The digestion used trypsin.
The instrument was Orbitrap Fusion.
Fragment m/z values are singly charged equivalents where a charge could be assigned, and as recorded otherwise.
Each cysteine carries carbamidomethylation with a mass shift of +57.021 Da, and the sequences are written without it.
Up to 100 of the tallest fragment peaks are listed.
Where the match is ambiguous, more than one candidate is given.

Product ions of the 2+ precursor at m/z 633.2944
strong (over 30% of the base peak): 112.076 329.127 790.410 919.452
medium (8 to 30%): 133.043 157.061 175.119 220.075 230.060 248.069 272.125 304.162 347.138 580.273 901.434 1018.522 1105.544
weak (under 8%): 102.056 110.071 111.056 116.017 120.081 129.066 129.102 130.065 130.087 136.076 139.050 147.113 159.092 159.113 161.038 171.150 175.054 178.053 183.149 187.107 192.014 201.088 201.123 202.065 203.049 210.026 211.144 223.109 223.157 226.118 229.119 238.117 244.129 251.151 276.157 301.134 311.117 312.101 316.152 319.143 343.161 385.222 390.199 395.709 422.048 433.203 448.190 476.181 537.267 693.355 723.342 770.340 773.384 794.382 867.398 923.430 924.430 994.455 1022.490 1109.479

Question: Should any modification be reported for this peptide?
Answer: No, none to report.

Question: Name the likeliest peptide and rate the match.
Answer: CSVEPLFEER
Est. probability: 0.99
Alternatives: none in contention

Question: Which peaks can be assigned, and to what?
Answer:
790.410 → y6+
329.127 → b3-H2O+
919.452 → y7+
248.069 → b2+
1018.522 → y8+
220.075 → a2+
347.138 → b3+
133.043 → a1+
230.060 → b2-H2O+
175.119 → y1+
304.162 → y2+
901.434 → y7-H2O+
1105.544 → y9+
580.273 → y4+
433.203 → y3+
120.081 → imm. F
390.199 → LFE internal
229.119 → VE internal
476.181 → b4+
201.123 → VE-CO internal
319.143 → a3+
693.355 → y5+
773.384 → y6-NH3+
211.144 → PL internal
395.709 → y6++
183.149 → PL-CO internal
159.113 → SV-CO internal
187.107 → SV internal
102.056 → imm. E
316.152 → SVE internal

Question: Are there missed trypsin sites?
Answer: The peptide contains none.